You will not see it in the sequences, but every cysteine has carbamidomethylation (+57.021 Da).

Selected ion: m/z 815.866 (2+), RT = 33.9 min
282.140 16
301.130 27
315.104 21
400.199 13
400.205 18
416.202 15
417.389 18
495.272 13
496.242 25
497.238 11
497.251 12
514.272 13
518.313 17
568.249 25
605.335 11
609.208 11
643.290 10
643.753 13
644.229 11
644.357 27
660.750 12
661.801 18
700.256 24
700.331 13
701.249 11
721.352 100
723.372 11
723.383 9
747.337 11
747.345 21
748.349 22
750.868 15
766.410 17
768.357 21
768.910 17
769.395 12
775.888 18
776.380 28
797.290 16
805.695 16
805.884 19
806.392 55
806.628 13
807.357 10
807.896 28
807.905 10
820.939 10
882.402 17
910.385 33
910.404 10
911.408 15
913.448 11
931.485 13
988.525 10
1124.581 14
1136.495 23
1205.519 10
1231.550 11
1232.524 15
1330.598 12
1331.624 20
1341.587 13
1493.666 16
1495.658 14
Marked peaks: 496.24 [y4], 721.35 [y6 +PQ], 931.49 [y8 +PL], 988.53 [y9 +G], 1231.55 [y10 +Y[Phospho]], 1330.60 [y11 +V], 1493.67 [y12 +Y], 747.34 [y12^2], 301.13 [b2 +HY], 400.20 [b3 +V], 700.26 [b5 +Y[Phospho]G], 797.29 [b6 +P], 910.39 [b7 +L], 568.25 [b9^2 +PQ], 1205.52 [b10-17], 807.36 [parent-17^2]
Sequence: HYVY[Phospho]GPLPQSFDK - almost certain, 99%
Modified residues: phosphorylation on Y4
Elemental formula: C74H104N17O23P
Theoretical neutral mass: 1629.7229 Da
Matched intensity: 31%
Backbone bonds with an ion: 8 of 12
Protein: Cytochrome c oxidase subunit 4 isoform 1, mitochondrial (COX4I1, P13073)
Protein positions: 123-135
Organism: Homo sapiens
Residues whose order the peaks leave open: P8-Q9, S10-K13

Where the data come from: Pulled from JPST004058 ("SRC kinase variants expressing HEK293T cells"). Sample origin: Homo sapiens. Experimental condition: strain: HEK293T; material: cell lysate; extract: TiO2 phosphopeptide enrichment. Proteolytic enzyme: trypsin.